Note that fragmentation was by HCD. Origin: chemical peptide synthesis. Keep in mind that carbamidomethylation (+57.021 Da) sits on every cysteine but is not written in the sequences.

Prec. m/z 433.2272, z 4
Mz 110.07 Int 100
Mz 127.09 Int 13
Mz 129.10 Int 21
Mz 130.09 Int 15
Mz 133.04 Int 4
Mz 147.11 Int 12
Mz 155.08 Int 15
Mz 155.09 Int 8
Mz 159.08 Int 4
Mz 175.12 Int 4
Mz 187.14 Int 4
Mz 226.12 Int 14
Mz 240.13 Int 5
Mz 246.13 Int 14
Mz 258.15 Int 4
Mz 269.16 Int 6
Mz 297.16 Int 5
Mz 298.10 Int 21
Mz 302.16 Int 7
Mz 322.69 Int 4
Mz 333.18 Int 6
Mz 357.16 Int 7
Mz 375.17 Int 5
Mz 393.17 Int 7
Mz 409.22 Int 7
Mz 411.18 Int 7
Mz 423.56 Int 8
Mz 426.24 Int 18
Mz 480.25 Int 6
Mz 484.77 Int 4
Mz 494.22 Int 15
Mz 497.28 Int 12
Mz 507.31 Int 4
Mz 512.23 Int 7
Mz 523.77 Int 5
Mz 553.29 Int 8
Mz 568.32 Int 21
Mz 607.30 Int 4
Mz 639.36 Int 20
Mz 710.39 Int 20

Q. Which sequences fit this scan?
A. HCLTIHQRIHTGEK, probability 0.99

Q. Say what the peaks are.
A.
110.07 immonium H
298.10 b2
129.10 y1-H2O
494.22 b4-H2O
130.09 y1-NH3
147.11 y1
553.29 y9^2
409.22 internal-IHTG
512.23 b4
357.16 internal-CLT-H2O
411.18 b3
393.17 b3-H2O
333.18 y3
523.77 b8^2
375.17 internal-CLT
133.04 immonium C(cam)
484.77 y8^2
607.30 b5-H2O
258.15 y2-H2O
159.08 internal-TG

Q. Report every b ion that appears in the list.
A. b2, b3, b4 and b8.